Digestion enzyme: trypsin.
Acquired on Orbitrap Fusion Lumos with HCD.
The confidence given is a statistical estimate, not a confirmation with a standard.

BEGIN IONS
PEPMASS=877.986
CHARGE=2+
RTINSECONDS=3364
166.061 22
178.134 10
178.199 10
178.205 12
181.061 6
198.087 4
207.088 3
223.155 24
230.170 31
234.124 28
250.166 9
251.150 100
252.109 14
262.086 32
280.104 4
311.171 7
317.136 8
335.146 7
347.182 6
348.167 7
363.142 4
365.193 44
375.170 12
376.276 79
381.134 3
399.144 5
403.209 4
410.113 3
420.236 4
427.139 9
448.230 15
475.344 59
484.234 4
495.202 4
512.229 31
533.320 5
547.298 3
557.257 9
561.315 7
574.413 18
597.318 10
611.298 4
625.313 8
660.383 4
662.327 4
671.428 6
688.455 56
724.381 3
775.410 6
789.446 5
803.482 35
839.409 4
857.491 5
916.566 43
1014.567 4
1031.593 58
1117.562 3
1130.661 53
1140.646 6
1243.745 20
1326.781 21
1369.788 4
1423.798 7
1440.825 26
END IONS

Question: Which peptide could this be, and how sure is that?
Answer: LHNM[+15.9949]IVDLDNVVK[+229.1629] (almost certain)

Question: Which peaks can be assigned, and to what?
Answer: 251.150 [b2+], 376.276 [y1+], 475.344 [y2+], 1031.593 [y7+], 688.455 [y4+], 1130.661 [y8+], 365.193 [b3+], 916.566 [y6+], 803.482 [y5+], 262.086 [int. NM[+15.9949]], 512.229 [b4+], 230.170 [cleaved tag], 1440.825 [y11-CH4SO+], 223.155 [a2+], 1326.781 [y10-CH4SO+], 1243.745 [y9+], 574.413 [y3+], 448.230 [b4-CH4SO+], 252.109 [int. HN], 375.170 [int. NM[+15.9949]I], 597.318 [a5+], 625.313 [b5+], 348.167 [b3-NH3+], 561.315 [b5-CH4SO+], 671.428 [y4-NH3+], 775.410 [b7-CH4SO+], 347.182 [b3-H2O+], 399.144 [int. HNM[+15.9949]], 1014.567 [y7-NH3+], 839.409 [b7+], 495.202 [b4-NH3+], 660.383 [b6-CH4SO+], 484.234 [a4+], 1117.562 [b10-CH4SO+], 724.381 [b6+]

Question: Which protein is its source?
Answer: MICOS complex subunit Mic60 (Immt, Q8CAQ8), residues 330 to 342.

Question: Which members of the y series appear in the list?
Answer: y1, y2, y3, y4, y5, y6, y7, y8 and y9.